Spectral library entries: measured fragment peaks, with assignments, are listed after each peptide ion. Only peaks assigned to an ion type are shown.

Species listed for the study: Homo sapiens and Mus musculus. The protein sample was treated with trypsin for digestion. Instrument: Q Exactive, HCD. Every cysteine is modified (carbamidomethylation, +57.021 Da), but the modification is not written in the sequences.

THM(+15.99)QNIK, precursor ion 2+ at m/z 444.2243
BEGIN PEAKS
(110.071, 31) (imm H)
(129.102, 100) (y1-H2O)
(130.086, 50) (y1-NH3)
(147.113, 74) (y1)
(211.120, 12) (a2)
(221.104, 11) (b2-H2O)
(239.114, 82) (b2)
(260.198, 10) (y2)
(322.152, 12) (b3-CH4SO)
(361.701, 59) (y6-CH4SO^2)
(374.240, 11) (y3)
(385.185, 8) (y6-NH3^2)
(393.698, 79) (y6^2)
(412.225, 51) (parent-CH4SO^2)
(435.215, 14) (parent-H2O^2)
(502.298, 10) (y4)
(503.229, 8) (int. M(+15.99)QNI)
(514.204, 8) (b4)
(564.255, 13) (b5-CH4SO)
(585.338, 72) (y5-CH4SO)
(628.252, 16) (b5)
(649.333, 48) (y5)
END PEAKS
P(correct): 99%

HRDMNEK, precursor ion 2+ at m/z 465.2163
BEGIN PEAKS
(102.055, 13) (imm E)
(110.071, 32) (imm H)
(129.102, 100) (y1-H2O)
(130.087, 50) (y1-NH3)
(147.113, 93) (y1)
(258.145, 51) (y2-H2O)
(276.155, 48) (y2)
(277.139, 11) (b2-NH3)
(294.166, 10) (b2)
(327.643, 45) (b5^2)
(392.165, 32) (b6^2)
(409.193, 20) (b3)
(456.211, 22) (parent-H2O^2)
(456.706, 37) (parent-NH3^2)
(512.236, 7) (a4)
(521.236, 10) (y4)
(540.231, 9) (b4)
(637.248, 10) (b5-NH3)
(654.276, 44) (b5)
(755.325, 35) (a6)
(783.319, 34) (b6)
END PEAKS
P(correct): 99%